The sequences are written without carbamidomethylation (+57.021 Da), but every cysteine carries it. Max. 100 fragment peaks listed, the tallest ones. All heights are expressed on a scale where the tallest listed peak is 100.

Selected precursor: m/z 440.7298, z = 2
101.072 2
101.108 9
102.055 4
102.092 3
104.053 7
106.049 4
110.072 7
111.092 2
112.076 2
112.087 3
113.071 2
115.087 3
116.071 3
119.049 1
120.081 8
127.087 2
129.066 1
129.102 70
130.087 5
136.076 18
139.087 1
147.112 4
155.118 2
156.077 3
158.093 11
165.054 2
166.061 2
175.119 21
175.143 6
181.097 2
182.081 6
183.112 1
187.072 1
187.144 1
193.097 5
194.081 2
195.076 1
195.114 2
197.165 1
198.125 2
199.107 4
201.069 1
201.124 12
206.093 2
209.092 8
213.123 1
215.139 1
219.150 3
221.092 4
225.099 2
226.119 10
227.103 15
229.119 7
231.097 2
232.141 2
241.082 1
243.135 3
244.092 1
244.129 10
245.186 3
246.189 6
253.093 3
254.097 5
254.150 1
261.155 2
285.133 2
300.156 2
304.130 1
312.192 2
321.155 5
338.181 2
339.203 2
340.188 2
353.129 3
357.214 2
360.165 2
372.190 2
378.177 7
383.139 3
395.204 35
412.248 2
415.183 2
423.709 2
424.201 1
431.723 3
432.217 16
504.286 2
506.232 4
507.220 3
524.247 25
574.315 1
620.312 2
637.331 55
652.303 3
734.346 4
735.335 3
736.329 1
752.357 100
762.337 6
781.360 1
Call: KDLEGYR - almost certain, 99%
Mods: none; Formula: C38H61N11O13; Calculated monoisotopic mass: 879.4450 Da; Precursor error: +0.0 ppm; Intensity explained: 63%; Bond coverage: 6 of 6; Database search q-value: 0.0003; Residues whose order the peaks leave open: none
Fragment matches: 752.36 y6 | 637.33 y5 | 395.20 y3 | 524.25 y4 | 175.12 y1 | 136.08 imm Y | 432.22 parent-17(2+) | 227.10 b2-17 | 201.12 internal DL-28 | 158.09 y1-17 | 226.12 b2-18 | 244.13 b2 | 101.11 a1 | 378.18 y3-17 | 229.12 internal DL | 193.10 internal GY-28 | 321.16 y2-17 | 102.06 imm E | 506.23 y4-18 | 734.35 y6-18 | 221.09 internal GY | 507.22 y4-17 | 735.34 y6-17 | 112.09 imm R-17 | 431.72 parent-18(2+) | 243.14 internal LE | 415.18 internal DLEG | 338.18 y2 | 340.19 b3-17 | 357.21 b3 | 339.20 b3-18 | 300.16 internal LEG | 215.14 internal LE-28 | 187.07 internal EG

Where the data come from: The proteins were cleaved with trypsin. Fragmentation: HCD; instrument: Q Exactive HF.